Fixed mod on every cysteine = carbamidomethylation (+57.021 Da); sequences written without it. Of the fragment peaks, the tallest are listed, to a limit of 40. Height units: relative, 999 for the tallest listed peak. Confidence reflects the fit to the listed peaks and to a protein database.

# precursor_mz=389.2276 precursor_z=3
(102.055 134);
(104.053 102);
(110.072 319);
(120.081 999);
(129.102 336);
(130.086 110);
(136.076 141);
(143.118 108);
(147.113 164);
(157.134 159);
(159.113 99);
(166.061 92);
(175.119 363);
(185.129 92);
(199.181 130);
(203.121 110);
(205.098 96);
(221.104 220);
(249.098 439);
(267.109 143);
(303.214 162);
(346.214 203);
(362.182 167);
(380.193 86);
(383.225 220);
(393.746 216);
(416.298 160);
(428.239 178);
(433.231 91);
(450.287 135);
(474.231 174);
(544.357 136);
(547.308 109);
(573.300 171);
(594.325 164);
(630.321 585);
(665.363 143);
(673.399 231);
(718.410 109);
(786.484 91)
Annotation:
y1 +R	175.119
y2 +K	303.214
y3 +L	416.298
y4 +Q	544.357
y5 +E	673.399
y6 +L	786.484
y6++	393.746
y7++ +I	450.287
y8+++ +H	346.214
b2 +EH	267.109
b3 +I	380.193
b2-H2O	249.098
b3-H2O	362.182
a1	102.055
precursor-H2O+++	383.225
imm(H)	110.072
Likeliest peptide: EHILEQLKR (near certain)
Molecular formula: C51H88N16O15
Calculated monoisotopic mass: 1164.6615 Da
Bond coverage: 8 of 8
Precursor neutral mass: 1164.661 Da
Stretches of unproven order: none

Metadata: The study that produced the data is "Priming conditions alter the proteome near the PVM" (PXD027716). Sample from Mus musculus. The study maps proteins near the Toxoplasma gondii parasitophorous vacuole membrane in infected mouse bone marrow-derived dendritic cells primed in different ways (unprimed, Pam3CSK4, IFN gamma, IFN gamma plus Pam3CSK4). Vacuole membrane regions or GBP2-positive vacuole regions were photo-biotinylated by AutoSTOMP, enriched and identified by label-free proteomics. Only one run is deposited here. Conditions of this sample: strain: T. gondii ME49 expressing GFP and luciferase; material: bone marrow-derived dendritic cells; treatment: Toxoplasma gondii infection; time: 2 h post-infection. Protease used: trypsin. Run on Q Exactive HF, fragmented with HCD.